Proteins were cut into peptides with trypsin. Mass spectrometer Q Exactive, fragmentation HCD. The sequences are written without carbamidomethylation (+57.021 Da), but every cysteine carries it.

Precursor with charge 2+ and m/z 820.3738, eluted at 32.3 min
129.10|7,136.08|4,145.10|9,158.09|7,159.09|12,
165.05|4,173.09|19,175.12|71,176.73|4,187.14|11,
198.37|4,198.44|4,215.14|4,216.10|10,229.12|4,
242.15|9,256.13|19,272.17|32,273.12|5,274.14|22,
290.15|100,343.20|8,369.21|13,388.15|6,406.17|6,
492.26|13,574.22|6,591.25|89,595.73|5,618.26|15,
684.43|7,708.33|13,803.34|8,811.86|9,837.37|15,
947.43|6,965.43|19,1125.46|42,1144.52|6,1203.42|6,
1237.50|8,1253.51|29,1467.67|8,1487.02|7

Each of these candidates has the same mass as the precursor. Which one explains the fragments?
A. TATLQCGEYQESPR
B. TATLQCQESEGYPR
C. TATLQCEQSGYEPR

Chosen: B (TATLQCQESEGYPR). Ion types: b and y; matched: 8 for A, 11 for B and 9 for C.

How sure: very high, 99%
Peak annotations: 136.08 immonium Y, 145.10 a2, 158.09 y1-NH3, 173.09 b2, 175.12 y1, 187.14 int TL-CO, 215.14 int TL, 242.15 int LQ, 256.13 b3-H2O, 272.17 y2, 274.14 b3, 343.20 int TLQ, 369.21 b4-H2O, 492.26 y4, 618.26 y10-H2O^2, 708.33 y6, 811.86 p-NH3^2, 837.37 y7, 947.43 y8-H2O, 965.43 y8, 1125.46 y9, 1253.51 y10, 1467.67 y12